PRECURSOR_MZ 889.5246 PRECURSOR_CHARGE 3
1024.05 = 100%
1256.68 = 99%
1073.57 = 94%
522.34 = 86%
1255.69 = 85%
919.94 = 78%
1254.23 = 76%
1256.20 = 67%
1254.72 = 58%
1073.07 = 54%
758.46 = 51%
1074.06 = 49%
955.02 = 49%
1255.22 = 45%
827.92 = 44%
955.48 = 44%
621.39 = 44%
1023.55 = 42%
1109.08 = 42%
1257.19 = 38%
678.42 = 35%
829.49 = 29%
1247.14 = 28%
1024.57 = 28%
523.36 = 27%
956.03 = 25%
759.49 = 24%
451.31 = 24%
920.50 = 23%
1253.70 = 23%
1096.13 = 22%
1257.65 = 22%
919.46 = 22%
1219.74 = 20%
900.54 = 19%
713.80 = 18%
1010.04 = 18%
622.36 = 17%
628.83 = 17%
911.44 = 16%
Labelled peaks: {"y1": 451.31, "y2": 522.34, "y3": 621.39, "y4": 758.46, "y5": 829.49, "y6": 900.54, "y15^2": 1096.13, "b6": 1255.69, "b6^2": 628.83, "b8^2": 713.80, "b10^2": 827.92, "b12^2": 919.94, "b13^2": 955.02, "b14^2": 1024.05, "b15^2": 1073.57, "b16^2": 1109.08, "y2 M+1": 523.36, "y3 M+1": 622.36, "y4 M+1": 759.49}
Leading candidate: [TMTpro]-GDK[TMTpro]FQAVANNLAAHVAK[TMTpro] (prob. 0.99)
Modified residues: a TMTpro tag on the N-terminus, a TMTpro tag on K3 and a TMTpro tag on K17
Calculated monoisotopic mass: 2665.5486 Da
Share of listed intensity explained: 51%
Cleavages seen: 10 of 16
Taxon: Streptomyces formicae
Observed mass: 2665.552 Da

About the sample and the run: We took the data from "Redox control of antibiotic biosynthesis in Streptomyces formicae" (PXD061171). Sample source (organism): Streptomyces formicae. The sample: material: whole-cell biomass; medium: SFM agar; time: 5 days growth. Digested with trypsin. Spectra were recorded on Orbitrap Eclipse using CID fragmentation. Expect fragment mass errors of up to 0.5 m/z.